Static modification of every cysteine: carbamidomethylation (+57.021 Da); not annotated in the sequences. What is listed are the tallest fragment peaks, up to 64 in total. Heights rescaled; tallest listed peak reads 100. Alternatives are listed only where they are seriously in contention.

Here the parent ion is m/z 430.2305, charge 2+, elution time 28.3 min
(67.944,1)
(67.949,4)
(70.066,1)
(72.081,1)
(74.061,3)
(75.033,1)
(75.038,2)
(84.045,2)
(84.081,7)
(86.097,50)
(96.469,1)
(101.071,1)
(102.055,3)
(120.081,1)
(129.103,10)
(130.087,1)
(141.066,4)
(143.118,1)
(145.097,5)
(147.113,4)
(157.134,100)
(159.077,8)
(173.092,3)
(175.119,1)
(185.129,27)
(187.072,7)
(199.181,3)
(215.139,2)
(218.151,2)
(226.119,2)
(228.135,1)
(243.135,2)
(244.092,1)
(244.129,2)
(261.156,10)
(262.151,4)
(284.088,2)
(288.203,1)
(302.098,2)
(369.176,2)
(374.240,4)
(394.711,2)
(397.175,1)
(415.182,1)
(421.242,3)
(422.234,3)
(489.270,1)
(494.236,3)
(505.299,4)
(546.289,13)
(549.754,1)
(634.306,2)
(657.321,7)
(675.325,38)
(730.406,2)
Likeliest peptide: ALEEELR
Confidence: strong, 90%
Formula: C36H62N10O14 | Calculated mass: 858.4447 Da | Precursor error: +2.0 ppm | Intensity explained: 67% | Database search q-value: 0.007 | Measured neutral mass: 858.446 Da
Assigned peaks: immonium E-H2O 84.05; immonium L/I 86.10; immonium E 102.06; a2 157.13; y1 175.12; b2 185.13; int. LE-CO 215.14; int. LE 243.14; y2 288.20; y6^2 394.71; y4 546.29; y5-H2O 657.32; y5 675.33

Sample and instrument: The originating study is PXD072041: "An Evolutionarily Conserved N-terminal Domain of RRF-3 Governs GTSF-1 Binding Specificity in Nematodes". The study covers Caenorhabditis briggsae and Pristionchus pacificus. Gravid adult lysate immunoprecipitation; short SDS-PAGE run, in-gel trypsin digestion, StageTip desalting; nano-LC C18 94 min gradient on Q Exactive Plus, top 10 data-dependent acquisition, label-free quantification with MaxQuant. Sample conditions: material: whole animals (gravid adults); genotype: wild type; treatment: IgG control (rabbit IgG); time: adult; extract: immunoprecipitation. Proteins were cut into peptides with trypsin. Instrument: Q Exactive Plus, HCD.